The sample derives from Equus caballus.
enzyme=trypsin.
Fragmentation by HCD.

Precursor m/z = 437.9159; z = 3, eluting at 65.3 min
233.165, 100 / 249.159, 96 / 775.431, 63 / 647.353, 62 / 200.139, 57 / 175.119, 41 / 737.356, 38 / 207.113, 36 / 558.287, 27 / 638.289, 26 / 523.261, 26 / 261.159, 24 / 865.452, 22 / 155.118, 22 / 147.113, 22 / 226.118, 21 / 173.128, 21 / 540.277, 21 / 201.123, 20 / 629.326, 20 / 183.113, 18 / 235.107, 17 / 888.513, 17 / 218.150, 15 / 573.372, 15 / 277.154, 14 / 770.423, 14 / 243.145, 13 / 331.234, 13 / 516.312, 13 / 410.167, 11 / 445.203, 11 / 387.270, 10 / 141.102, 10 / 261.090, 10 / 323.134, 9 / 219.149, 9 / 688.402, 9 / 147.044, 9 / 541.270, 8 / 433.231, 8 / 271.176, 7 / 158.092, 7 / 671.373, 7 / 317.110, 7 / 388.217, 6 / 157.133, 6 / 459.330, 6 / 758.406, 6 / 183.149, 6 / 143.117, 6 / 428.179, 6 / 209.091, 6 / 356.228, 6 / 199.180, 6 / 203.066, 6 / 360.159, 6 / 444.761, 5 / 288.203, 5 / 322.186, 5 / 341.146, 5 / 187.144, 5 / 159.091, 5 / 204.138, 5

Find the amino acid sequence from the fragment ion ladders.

The neutral mass of the precursor (m/z 437.9159, 3+) is 1310.726 Da.

Reading the y ions from the C-terminus, with water plus a proton (19.018) as the start:
y1 147.113: +128.095 = K
y2 218.150: +71.037 = A
y3 331.234: +113.084 = L/I
y4 459.330: +128.096 = K
y5 573.372: +114.042 = N
y6 688.402: +115.030 = D
y7 775.431: +87.029 = S
y8 888.513: +113.082 = L/I
Interval from the last y ion to the full peptide (MH+): 423.22 = a stretch that the mass alone does not identify

So far the sequence reads [423.22]LSDNKLAK, with masses in place of the unread parts. Leu and Ile weigh the same, so both are written L.

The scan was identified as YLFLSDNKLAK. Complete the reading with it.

YLF weighs 423.216, for the gap of 423.22.
Total: 1310.723 Da calculated, 1310.726 Da from the precursor.

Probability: 99%
Fragment annotation: y1 at 147.11 | y2-H2O at 200.14 | y2-NH3 at 201.12 | y2 at 218.15 | a2 at 249.16 | b2 at 277.15 | SDN internal at 317.11 | y3 at 331.23 | NKL internal at 356.23 | y7(2+) at 388.22 | y8(2+) at 444.76 | SDNK internal at 445.20 | y4 at 459.33 | y5 at 573.37 | y6-NH3 at 671.37 | y6 at 688.40 | y7-NH3 at 758.41 | y7 at 775.43 | y8 at 888.51